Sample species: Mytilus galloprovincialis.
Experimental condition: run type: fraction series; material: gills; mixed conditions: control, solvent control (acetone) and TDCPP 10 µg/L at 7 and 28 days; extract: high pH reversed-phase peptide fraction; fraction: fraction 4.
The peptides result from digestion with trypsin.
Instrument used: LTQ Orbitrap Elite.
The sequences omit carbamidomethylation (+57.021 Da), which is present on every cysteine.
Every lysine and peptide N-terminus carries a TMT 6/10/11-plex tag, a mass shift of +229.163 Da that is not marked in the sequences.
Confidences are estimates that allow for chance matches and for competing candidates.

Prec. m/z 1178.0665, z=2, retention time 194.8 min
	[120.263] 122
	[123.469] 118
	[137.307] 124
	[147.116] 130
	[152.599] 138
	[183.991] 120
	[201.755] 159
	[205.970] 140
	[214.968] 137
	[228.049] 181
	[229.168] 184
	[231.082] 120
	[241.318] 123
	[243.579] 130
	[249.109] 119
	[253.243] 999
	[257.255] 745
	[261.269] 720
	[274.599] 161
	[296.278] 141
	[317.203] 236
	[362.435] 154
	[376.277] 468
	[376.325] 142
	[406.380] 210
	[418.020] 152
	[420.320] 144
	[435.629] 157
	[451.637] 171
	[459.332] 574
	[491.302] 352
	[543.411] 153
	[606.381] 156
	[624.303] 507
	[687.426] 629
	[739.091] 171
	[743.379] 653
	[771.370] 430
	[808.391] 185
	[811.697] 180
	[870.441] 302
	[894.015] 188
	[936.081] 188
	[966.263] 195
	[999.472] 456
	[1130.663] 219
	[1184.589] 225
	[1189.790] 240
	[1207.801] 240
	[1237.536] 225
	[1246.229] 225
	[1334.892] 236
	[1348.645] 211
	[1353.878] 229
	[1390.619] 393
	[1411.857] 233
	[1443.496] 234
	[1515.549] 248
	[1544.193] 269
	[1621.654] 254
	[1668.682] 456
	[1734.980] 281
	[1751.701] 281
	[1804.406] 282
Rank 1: SFCFVEFEDYDPVDK
Confidence: confident
Molecular formula: C103[13C]8H157N19[15N]2O33S; Calculated monoisotopic mass: 2354.1182 Da; Precursor mass error: +0.1 ppm; Matched intensity: 26%; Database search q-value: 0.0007; From protein: Heterogeneous nuclear ribonucleoprotein A1/A3 (MGAL_10B015944, A0A8B6D225); Residues: 171-185; Measured neutral mass: 2354.118 Da
What each peak is:
  317.203 b1
  376.277 y1
  491.302 y2
  624.303 b3
  687.426 y4
  743.379 a4
  771.370 b4
  870.441 b5
  999.472 b6
  1390.619 b9